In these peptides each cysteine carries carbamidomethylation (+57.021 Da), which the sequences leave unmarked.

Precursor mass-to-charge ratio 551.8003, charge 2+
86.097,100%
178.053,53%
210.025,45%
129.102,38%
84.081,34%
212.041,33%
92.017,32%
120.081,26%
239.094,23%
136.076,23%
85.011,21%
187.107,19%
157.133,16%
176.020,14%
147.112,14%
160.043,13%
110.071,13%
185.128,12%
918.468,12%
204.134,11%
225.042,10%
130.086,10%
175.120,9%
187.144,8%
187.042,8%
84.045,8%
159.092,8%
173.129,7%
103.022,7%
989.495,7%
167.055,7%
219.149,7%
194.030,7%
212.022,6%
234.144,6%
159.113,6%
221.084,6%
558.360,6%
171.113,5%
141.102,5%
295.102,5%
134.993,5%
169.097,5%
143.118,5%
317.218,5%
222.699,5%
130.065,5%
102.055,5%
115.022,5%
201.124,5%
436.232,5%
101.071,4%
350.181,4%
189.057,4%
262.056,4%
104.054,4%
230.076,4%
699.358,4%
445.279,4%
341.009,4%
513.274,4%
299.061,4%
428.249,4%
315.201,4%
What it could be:
- LADNMIQLGK	firm, 99%
Modifications: none
Theoretical neutral mass: 1101.5852 Da
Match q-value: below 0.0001
Observed mass: 1101.586 Da
Order not fixed by the main ion series: L1-A2, D3-M5
Interpreted peaks: y1 = 147.112, y2 = 204.134, y3 = 317.218, y4 = 445.279, y5 = 558.360, y8 = 918.468, b2 = 185.128, y1-H2O = 129.102, y1-NH3 = 130.086, y2-NH3 = 187.107, y4-NH3 = 428.249, a2 = 157.133, imm Q-NH3 = 84.045, imm K-NH3 = 84.081, imm L/I = 86.097, imm Q = 101.071, imm M = 104.054

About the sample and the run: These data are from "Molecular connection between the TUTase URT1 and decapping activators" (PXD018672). This sample is of Arabidopsis thaliana origin. Peptides were generated by digestion with trypsin.